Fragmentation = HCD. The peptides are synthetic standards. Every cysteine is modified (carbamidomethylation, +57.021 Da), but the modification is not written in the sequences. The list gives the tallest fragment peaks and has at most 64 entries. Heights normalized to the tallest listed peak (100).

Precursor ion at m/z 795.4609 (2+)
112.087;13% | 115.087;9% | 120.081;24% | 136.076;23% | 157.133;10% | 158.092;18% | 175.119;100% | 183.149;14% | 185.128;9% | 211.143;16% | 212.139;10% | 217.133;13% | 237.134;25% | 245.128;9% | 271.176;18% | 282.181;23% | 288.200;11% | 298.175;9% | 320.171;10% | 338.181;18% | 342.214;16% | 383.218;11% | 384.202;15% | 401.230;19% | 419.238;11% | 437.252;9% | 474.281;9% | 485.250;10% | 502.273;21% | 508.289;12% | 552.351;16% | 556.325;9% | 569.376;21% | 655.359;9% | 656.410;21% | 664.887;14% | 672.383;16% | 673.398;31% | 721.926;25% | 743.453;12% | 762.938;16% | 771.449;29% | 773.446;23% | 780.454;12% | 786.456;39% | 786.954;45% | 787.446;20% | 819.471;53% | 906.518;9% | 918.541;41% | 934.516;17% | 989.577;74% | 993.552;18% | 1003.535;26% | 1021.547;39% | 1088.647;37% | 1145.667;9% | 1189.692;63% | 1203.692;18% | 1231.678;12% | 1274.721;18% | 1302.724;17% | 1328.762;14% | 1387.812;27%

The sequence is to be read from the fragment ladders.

Neutral mass 1588.907 Da (precursor m/z 795.4609, 2+).

y-ion ladder, read starting at the C-terminus, from H2O plus a proton (19.018):
y1 175.119: +156.101 = R
y2 288.200: +113.081 = L/I
y? 569.376: +281.176 = a stretch that the mass alone does not identify
y? 656.410: +87.034 = S
y? 819.471: +163.061 = Y
y? 918.541: +99.070 = V
y? 989.577: +71.036 = A
y? 1088.647: +99.070 = V
y? 1189.692: +101.045 = T
Difference between MH+ and the last y ion: 400.22 = a stretch that the mass alone does not identify

b series, reading in from the N-terminus, initial value a proton (1.007):
b2 245.128: +244.121 = maybe F + P, or L/I + M; order not shown
b3 401.230: +156.102 = R
b4 502.273: +101.043 = T
b6 672.383: +170.110 = maybe A + V, or G + L/I; order not shown
b7 771.449: +99.066 = V
b8 934.516: +163.067 = Y
b9 1021.547: +87.031 = S
b11 1231.678: +210.131 = maybe L/I + P; order not shown
b12 1302.724: +71.046 = A
Delta (MH+ - H2O - last b): 269.18 = maybe L/I + R; order not shown

What the steps support is [244.121]RTVAVYS[210.131]ALR; they leave the rest open. Read L as L or I.

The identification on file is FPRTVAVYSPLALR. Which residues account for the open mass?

FP accounts for the 244.121 gap (calc. 244.121).
PL accounts for the 210.131 gap (calc. 210.137).
Peptide mass: 1588.909 Da (calculated).

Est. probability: 99%
Ions assigned:
175.119	y1
288.200	y2
569.376	y5
656.410	y6
819.471	y7
918.541	y8
989.577	y9
1088.647	y10
1189.692	y11
673.398	y12++
721.926	y13++
245.128	b2
401.230	b3
502.273	b4
672.383	b6
771.449	b7
934.516	b8
1021.547	b9
1231.678	b11
1302.724	b12
158.092	y1-NH3
271.176	y2-NH3
342.214	y3-NH3
552.351	y5-NH3
1328.762	y12-NH3
664.887	y12-NH3++
383.218	b3-H2O
384.202	b3-NH3
485.250	b4-NH3
655.359	b6-NH3
1003.535	b9-H2O
217.133	a2
474.281	a4
743.453	a7
906.518	a8
993.552	a9
1203.692	a11
1274.721	a12
786.456	precursor-H2O++
786.954	precursor-NH3++
157.133	LA-CO internal
183.149	PL-CO internal
185.128	LA internal
211.143	PL internal
282.181	PLA internal
298.175	SPL internal
112.087	R-NH3 immonium
120.081	F immonium
136.076	Y immonium